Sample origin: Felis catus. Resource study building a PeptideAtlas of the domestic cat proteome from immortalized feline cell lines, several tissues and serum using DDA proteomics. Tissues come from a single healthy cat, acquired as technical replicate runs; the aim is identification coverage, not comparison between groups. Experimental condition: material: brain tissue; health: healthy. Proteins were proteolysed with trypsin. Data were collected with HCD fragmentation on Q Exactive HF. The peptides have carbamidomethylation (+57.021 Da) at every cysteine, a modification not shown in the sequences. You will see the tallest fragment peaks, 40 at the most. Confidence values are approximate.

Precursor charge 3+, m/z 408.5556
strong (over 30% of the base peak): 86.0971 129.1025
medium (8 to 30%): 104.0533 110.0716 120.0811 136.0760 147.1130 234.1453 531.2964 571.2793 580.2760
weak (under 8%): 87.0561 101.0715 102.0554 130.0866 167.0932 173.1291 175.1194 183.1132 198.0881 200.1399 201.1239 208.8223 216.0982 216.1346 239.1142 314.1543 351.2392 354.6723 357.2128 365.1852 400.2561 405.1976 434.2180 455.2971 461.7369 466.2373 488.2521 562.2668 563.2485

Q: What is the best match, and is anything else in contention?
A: AKLSMINTMSK - almost certain, 99%

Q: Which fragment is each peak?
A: 86.0971 imm. L/I; 87.0561 imm. N; 104.0533 imm. M; 129.1025 y1-H2O; 130.0866 y1-NH3; 147.1130 y1; 173.1291 internal LS-CO; 183.1132 b2-NH3; 198.0881 internal NT-H2O; 200.1399 b2; 201.1239 internal LS; 216.0982 internal NT; 216.1346 y2-H2O; 234.1453 y2; 365.1852 y3; 400.2561 b4; 466.2373 y4; 531.2964 b5; 562.2668 y5-H2O; 563.2485 y5-NH3; 580.2760 y5

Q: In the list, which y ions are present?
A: y1, y2, y3, y4 and y5.

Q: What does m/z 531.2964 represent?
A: m/z: 531.2964 | Ion: b5 | Description: the first 5 residues (AKLSM), charge 1+